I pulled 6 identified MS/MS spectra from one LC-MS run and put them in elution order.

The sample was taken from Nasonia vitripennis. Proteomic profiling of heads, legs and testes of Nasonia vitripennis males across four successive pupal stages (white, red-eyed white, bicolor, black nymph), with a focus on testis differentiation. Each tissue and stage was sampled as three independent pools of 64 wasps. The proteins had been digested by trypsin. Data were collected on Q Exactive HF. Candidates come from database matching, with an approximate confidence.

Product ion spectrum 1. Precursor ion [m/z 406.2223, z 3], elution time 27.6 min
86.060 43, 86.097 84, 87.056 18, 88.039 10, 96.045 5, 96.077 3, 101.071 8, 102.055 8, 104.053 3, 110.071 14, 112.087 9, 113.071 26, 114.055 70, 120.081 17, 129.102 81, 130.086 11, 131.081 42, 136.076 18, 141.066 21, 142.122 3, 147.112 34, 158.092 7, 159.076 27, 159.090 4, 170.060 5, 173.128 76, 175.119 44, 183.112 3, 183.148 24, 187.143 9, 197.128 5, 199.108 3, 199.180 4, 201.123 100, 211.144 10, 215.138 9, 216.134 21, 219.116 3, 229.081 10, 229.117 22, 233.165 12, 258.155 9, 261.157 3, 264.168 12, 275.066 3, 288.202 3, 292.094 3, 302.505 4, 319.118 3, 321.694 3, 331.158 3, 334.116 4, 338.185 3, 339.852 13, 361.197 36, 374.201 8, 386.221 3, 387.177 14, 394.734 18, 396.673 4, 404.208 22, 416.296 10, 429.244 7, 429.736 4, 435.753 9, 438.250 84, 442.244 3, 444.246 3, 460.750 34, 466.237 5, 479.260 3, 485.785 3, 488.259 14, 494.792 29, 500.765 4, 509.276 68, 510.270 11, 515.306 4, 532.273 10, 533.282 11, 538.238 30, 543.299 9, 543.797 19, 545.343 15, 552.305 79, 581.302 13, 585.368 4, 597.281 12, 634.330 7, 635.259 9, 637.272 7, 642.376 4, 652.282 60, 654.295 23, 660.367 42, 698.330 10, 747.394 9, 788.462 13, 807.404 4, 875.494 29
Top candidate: (+42.01)-ADISKDELRK
Assignment confidence: almost certain
Elemental formula: C51H89N15O19; Neutral mass: 1215.645 Da
Peak assignments:
m/z 147.112: y1
m/z 416.296: y3
m/z 545.343: y4
m/z 660.367: y5
m/z 788.462: y6
m/z 394.734: y6^2
m/z 875.494: y7
m/z 438.250: y7^2
m/z 494.792: y8^2
m/z 552.305: y9^2
m/z 114.055: b1
m/z 229.081: b2
m/z 129.102: y1-H2O
m/z 130.086: y1-NH3
m/z 264.168: y4-H2O^2
m/z 386.221: y6-NH3^2
m/z 429.244: y7-H2O^2
m/z 429.736: y7-NH3^2
m/z 485.785: y8-H2O^2
m/z 543.299: y9-H2O^2
m/z 543.797: y9-NH3^2
m/z 86.060: a1
m/z 331.158: int SKD
m/z 444.246: int DISK
m/z 86.097: imm. L/I
m/z 88.039: imm. D
m/z 102.055: imm. E
m/z 112.087: imm. R-NH3

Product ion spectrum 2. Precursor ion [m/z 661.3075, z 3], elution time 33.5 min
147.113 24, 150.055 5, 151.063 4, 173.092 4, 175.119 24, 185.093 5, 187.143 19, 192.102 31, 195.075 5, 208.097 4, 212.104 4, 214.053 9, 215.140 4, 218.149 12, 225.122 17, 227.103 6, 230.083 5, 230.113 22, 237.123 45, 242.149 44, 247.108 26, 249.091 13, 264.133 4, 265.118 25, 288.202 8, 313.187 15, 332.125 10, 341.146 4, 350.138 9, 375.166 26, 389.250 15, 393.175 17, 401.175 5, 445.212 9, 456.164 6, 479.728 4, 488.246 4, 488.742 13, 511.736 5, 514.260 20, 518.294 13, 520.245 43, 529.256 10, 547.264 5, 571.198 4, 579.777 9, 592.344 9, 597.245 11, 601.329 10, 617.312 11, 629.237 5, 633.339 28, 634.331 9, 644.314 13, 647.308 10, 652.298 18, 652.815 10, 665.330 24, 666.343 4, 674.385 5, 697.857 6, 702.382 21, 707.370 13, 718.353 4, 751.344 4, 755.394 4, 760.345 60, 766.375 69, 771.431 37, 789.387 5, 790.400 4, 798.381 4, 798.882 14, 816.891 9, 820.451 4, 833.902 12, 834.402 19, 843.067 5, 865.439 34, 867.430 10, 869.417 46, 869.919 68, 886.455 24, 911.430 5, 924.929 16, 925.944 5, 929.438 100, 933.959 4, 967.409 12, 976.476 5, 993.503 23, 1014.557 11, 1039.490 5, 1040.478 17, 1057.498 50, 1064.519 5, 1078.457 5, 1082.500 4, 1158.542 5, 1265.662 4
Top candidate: TM(+15.99)TLPENDDELDSTTKR
Assignment confidence: highly likely
Elemental formula: C79H132N22O35S; Neutral mass: 1980.901 Da
Peak assignments:
m/z 175.119: y1
m/z 592.344: y5
m/z 707.370: y6
m/z 820.451: y7
m/z 1064.519: y9
m/z 647.308: y11^2
m/z 760.345: y13^2
m/z 816.891: y14^2
m/z 867.430: y15^2
m/z 249.091: b2
m/z 350.138: b3
m/z 751.344: y13-H2O^2
m/z 185.093: b2-CH4SO
m/z 332.125: b3-H2O
m/z 445.212: b4-H2O

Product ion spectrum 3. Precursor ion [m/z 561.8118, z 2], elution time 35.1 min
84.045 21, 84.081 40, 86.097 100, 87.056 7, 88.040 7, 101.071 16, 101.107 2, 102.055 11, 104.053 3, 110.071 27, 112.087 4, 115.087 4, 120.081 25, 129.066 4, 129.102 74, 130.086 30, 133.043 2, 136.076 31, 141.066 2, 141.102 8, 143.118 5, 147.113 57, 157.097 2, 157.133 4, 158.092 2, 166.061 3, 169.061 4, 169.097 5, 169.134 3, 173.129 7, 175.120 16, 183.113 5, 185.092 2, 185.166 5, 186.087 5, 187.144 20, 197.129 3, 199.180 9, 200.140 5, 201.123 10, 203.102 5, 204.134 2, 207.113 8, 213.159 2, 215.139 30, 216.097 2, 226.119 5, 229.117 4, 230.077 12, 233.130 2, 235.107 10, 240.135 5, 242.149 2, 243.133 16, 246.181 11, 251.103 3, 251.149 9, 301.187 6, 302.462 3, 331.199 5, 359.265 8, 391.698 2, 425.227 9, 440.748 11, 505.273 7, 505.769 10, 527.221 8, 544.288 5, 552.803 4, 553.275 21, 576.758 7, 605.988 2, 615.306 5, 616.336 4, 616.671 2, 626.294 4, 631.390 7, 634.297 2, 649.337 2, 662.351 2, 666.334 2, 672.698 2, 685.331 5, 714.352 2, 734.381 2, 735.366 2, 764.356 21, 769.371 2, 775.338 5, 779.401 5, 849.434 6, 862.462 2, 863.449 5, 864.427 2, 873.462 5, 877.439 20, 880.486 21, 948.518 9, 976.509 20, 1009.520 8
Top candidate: LESYRDIVK
Assignment confidence: almost certain
Elemental formula: C50H83N13O16; Neutral mass: 1121.609 Da
Peak assignments:
m/z 147.113: y1
m/z 246.181: y2
m/z 359.265: y3
m/z 880.486: y7
m/z 440.748: y7^2
m/z 1009.520: y8
m/z 505.273: y8^2
m/z 243.133: b2
m/z 649.337: b5
m/z 764.356: b6
m/z 877.439: b7
m/z 976.509: b8
m/z 129.102: y1-H2O
m/z 130.086: y1-NH3
m/z 215.139: a2
m/z 948.518: a8
m/z 552.803: p-H2O^2
m/z 185.166: int IV-CO
m/z 201.123: int DI-CO
m/z 213.159: int IV
m/z 229.117: int DI
m/z 251.103: int SY
m/z 84.045: imm. E-H2O
m/z 84.081: imm. K-NH3
m/z 86.097: imm. L/I
m/z 88.040: imm. D
m/z 101.107: imm. K
m/z 102.055: imm. E
m/z 112.087: imm. R-NH3
m/z 136.076: imm. Y

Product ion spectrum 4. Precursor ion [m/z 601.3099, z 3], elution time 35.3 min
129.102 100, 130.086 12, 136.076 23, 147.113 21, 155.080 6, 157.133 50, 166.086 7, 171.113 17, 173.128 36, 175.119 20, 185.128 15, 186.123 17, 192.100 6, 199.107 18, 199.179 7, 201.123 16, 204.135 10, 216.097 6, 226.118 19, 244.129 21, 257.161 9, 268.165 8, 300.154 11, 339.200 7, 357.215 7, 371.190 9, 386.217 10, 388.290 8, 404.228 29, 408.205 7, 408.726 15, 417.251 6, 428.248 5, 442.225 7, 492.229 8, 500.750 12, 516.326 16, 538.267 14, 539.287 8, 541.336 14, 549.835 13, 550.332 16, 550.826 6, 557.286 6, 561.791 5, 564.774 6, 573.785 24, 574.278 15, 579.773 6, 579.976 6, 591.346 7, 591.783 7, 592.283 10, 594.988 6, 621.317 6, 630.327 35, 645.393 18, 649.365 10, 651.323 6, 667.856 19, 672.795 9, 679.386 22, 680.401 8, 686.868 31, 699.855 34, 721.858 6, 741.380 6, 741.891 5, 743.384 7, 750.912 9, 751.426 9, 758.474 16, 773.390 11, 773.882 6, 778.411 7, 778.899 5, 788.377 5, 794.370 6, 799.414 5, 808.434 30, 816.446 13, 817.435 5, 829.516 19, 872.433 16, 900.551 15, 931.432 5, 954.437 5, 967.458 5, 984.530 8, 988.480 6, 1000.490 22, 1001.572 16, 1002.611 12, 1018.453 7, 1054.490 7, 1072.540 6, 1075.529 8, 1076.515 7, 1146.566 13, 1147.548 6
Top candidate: AGKFPGLLSHQESM(+15.99)VGK
Assignment confidence: highly likely
Elemental formula: C79H128N22O24S; Neutral mass: 1800.908 Da
Peak assignments:
m/z 147.113: y1
m/z 204.135: y2
m/z 794.370: y7
m/z 931.432: y8
m/z 1018.453: y9
m/z 651.323: y12^2
m/z 699.855: y13^2
m/z 773.390: y14^2
m/z 257.161: b3
m/z 404.228: b4
m/z 129.102: y1-H2O
m/z 130.086: y1-NH3
m/z 186.123: y2-H2O
m/z 667.856: y13-CH4SO^2
m/z 386.217: b4-H2O
Likely also present: AIDKLLASGDHYVNKR (3+), giving y1 175.119, b2 185.128, b3 300.154, b4 428.248, y4 516.326, b5 541.336, y5 679.386, y6 816.446, b10 984.530, y9 1075.529, y10 1146.566

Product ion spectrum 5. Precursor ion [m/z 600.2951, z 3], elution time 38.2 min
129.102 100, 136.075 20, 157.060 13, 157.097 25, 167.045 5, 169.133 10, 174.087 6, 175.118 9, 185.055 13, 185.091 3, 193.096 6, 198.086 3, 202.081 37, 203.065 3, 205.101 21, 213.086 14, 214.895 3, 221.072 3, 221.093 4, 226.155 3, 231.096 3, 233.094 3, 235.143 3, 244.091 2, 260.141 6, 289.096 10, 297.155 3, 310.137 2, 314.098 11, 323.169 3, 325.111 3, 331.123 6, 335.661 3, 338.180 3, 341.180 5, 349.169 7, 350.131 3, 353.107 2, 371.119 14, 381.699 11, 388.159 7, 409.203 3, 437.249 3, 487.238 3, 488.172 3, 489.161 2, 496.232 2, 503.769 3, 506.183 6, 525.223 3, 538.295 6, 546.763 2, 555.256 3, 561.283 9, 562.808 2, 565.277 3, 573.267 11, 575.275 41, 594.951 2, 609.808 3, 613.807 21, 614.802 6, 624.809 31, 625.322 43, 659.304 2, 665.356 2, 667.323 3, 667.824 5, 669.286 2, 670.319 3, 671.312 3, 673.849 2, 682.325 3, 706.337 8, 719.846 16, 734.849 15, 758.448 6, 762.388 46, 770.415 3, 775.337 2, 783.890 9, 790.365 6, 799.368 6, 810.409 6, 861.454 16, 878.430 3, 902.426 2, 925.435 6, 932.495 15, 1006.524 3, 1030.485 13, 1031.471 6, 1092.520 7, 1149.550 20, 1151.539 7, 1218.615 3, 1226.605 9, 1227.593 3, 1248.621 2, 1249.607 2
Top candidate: TMKPDPVGAKDYFKDS
Assignment confidence: almost certain
Elemental formula: C80H123N19O26S; Neutral mass: 1797.863 Da
Peak assignments:
m/z 349.169: y3
m/z 496.232: y4
m/z 659.304: y5
m/z 902.426: y7
m/z 487.238: y8^2
m/z 1030.485: y9
m/z 565.277: y10^2
m/z 1226.605: y11
m/z 613.807: y11^2
m/z 671.312: y12^2
m/z 719.846: y13^2
m/z 783.890: y14^2
m/z 233.094: b2
m/z 573.267: b5
m/z 670.319: b6
m/z 335.661: b6^2
m/z 203.065: y2-H2O
m/z 555.256: b5-H2O
m/z 205.101: a2
m/z 136.075: imm. Y
Likely also present: SNEGYVGC(+57.02)AVHSTVYR (3+), giving y1 175.118, b2 202.081, b3 331.123, y2 338.180, y3 437.249, y4 538.295, y6 762.388, y7 861.454, y8 932.495, y9 1092.520, y10 1149.550

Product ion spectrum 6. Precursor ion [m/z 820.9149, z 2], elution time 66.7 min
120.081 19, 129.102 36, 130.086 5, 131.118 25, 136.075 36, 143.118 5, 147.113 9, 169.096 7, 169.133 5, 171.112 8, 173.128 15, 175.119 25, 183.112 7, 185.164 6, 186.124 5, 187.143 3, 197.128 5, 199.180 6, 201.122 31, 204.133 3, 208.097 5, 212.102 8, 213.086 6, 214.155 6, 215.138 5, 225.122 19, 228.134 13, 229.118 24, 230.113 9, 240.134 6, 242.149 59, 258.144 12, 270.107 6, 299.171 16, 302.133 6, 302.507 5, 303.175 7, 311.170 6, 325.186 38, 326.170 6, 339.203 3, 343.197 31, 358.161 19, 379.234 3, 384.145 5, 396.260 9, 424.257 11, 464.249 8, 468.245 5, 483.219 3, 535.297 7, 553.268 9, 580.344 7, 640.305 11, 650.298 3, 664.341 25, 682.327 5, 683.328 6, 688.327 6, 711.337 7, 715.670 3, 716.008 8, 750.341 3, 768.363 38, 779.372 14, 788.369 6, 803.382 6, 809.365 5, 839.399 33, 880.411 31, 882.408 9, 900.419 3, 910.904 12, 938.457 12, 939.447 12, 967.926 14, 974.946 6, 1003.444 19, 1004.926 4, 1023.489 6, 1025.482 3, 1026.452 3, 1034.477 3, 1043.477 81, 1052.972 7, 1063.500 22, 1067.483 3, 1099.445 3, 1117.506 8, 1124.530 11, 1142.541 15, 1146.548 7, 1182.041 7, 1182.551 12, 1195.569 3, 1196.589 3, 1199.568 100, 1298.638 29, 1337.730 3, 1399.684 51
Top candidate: LQTVGVYTDEFNVR
Assignment confidence: almost certain
Elemental formula: C73H113N19O24; Neutral mass: 1639.815 Da
Peak assignments:
m/z 175.119: y1
m/z 535.297: y4
m/z 664.341: y5
m/z 779.372: y6
m/z 880.411: y7
m/z 1043.477: y8
m/z 1142.541: y9
m/z 1199.568: y10
m/z 1298.638: y11
m/z 1399.684: y12
m/z 242.149: b2
m/z 343.197: b3
m/z 1026.452: y8-NH3
m/z 1124.530: y9-H2O
m/z 1182.551: y10-NH3
m/z 225.122: b2-NH3
m/z 325.186: b3-H2O
m/z 326.170: b3-NH3
m/z 424.257: b4-H2O
m/z 580.344: b6-H2O
m/z 214.155: a2
m/z 173.128: int TV-CO
m/z 183.112: int TV-H2O
m/z 201.122: int TV
m/z 212.102: int QT-H2O
m/z 230.113: int QT
m/z 240.134: int TVG-H2O
m/z 258.144: int TVG
m/z 120.081: imm. F
m/z 136.075: imm. Y